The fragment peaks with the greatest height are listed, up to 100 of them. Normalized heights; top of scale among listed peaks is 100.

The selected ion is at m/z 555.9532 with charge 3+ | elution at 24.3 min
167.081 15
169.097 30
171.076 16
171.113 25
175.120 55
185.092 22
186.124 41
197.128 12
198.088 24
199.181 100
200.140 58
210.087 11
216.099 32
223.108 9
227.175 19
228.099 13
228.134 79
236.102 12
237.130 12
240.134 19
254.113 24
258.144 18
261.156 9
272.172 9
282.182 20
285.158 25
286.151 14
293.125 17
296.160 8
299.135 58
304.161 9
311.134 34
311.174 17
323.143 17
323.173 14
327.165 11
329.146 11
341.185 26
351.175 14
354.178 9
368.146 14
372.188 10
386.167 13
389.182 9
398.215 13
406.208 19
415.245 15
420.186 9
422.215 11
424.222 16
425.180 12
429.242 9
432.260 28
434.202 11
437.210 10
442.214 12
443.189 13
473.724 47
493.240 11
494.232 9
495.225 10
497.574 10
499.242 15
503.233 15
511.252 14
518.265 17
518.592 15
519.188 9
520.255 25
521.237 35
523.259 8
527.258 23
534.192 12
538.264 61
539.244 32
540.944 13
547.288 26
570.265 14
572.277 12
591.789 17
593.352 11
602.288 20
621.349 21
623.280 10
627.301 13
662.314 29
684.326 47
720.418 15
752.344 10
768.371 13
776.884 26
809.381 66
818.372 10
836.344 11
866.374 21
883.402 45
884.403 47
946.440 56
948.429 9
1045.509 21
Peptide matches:
1) LK[+57.0215]NAHVHFDDKER 80%
2) [+57.0215]-LKNAHVHFDDKER 10%
Observed mass: 1664.838 Da
Labelled peaks, taking the likeliest candidate:
| m/z | ion |
|---|---|
| 175.120 | y1 |
| 304.161 | y2 |
| 432.260 | y3 |
| 547.288 | y4 |
| 662.314 | y5 |
| 809.381 | y6 |
| 946.440 | y7 |
| 473.724 | y7 2+ |
| 1045.509 | y8 |
| 523.259 | y8 2+ |
| 591.789 | y9 2+ |
| 627.301 | y10 2+ |
| 684.326 | y11 2+ |
| 776.884 | y12 2+ |
| 621.349 | b5 |
| 311.174 | b5 2+ |
| 720.418 | b6 |
| 429.242 | b7 2+ |
| 286.151 | y2-H2O |
| 323.143 | y5-NH3 2+ |
| 768.371 | y12-NH3 2+ |
| 282.182 | b2-NH3 |
| 593.352 | a5 |
| 422.215 | int NAHV |

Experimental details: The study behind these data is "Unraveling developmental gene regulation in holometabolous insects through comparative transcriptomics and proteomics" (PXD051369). Source organism: Bombyx mori. The sample: material: whole animal; time: pupa, day 3 post-pupation; stage: pupa. The proteins were cleaved with trypsin. Setup: Orbitrap Exploris 480, HCD.